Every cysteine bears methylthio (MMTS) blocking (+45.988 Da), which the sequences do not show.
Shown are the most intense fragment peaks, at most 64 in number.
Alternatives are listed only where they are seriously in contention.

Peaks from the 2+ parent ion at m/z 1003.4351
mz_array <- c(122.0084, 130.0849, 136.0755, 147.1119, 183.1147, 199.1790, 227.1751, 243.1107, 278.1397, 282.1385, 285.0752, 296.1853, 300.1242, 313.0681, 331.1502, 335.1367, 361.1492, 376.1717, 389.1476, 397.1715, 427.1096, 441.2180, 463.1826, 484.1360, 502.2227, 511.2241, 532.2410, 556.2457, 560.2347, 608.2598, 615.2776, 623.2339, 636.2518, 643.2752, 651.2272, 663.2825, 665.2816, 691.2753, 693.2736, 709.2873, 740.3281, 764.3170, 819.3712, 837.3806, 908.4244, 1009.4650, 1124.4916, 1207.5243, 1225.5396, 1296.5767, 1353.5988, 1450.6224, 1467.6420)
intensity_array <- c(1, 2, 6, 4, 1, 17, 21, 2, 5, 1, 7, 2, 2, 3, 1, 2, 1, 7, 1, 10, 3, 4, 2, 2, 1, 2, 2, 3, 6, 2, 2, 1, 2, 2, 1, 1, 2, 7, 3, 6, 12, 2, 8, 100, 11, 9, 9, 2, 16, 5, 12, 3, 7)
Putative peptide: LLCYNGATDTAPPSDYMK, near certain
Elemental formula: C86H132N20O29S3
Calculated monoisotopic mass: 2004.8631 Da
Explained intensity: 87%
Bond coverage: 15 of 17
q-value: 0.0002
Order not shown by the fragments: Y16-M17
Fragment assignments: y1-NH3 (130.0849), imm Y (136.0755), y1 (147.1119), a2 (199.1790), b2 (227.1751), int(NGA) (243.1107), int(CY) (313.0681), int(YNG) (335.1367), b3 (376.1717), int(PPSD) (397.1715), int(CYN) (427.1096), y3 (441.2180), int(PSDY) (463.1826), y4 (556.2457), int(PPSDY) (560.2347), b5-NH3 (636.2518), y5 (643.2752), int(PPSDYM) (691.2753), b6-NH3 (693.2736), y6 (740.3281), b7-NH3 (764.3170), y7-H2O (819.3712), y7 (837.3806), y8 (908.4244), y9 (1009.4650), y10 (1124.4916), y11-H2O (1207.5243), y11 (1225.5396), y12 (1296.5767), y13 (1353.5988), b14 (1450.6224), y14 (1467.6420)

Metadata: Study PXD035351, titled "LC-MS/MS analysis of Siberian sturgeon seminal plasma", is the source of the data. Species sampled: Acipenser baerii. Conditions of this sample: material: seminal plasma; treatment: LH-RH injection. Proteolysis: trypsin. These spectra were measured on Orbitrap Exploris 480.